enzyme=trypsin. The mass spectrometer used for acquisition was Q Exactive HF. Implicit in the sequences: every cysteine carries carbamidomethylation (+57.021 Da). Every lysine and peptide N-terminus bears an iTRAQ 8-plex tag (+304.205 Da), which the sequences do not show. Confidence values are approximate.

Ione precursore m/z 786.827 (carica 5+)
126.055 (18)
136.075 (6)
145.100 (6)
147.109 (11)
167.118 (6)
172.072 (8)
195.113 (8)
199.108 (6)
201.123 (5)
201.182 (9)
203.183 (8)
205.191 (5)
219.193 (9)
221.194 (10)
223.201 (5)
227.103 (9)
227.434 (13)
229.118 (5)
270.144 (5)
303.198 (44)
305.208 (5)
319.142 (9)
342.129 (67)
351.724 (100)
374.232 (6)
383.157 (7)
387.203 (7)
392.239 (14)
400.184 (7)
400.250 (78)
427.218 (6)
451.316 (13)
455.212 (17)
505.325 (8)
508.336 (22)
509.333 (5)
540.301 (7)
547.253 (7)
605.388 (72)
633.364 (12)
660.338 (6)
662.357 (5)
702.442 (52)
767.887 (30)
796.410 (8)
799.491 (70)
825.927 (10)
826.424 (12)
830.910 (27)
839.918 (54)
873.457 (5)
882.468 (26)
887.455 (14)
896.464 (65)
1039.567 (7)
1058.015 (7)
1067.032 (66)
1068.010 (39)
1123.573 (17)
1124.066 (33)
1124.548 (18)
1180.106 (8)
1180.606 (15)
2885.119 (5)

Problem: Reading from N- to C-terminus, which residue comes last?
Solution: K (lysine).

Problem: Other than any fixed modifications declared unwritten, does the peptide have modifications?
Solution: Modifications to report: none.

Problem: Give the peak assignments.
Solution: 136.075: imm(Y) | 167.118: internal PP-CO | 172.072: internal GN | 195.113: internal PP | 199.108: internal PE-CO | 201.123: internal SL | 227.103: internal PE | 229.118: internal DL | 303.198: y3++ | 342.129: internal PED | 351.724: y4++ | 392.239: b1+ | 400.250: y5++ | 427.218: internal SLPE | 451.316: y1+ | 455.212: internal LPED | 505.325: b2+ | 508.336: y2+ | 605.388: y3+ | 702.442: y4+ | 767.887: b11++ | 796.410: b12++ | 799.491: y5+ | 830.910: b13-H2O++ | 839.918: b13++ | 887.455: b14-H2O++ | 896.464: b14++ | 1039.567: b6+ | 1058.015: b17-H2O++ | 1067.032: b17++ | 1123.573: b18++ | 1124.066: b18++ isotope | 1180.106: b19++ | 1180.606: b19++ isotope

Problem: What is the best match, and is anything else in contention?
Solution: SLQYSRPEGPDGSLPEDLLFGNLDLLPPPGK
Certainty: firm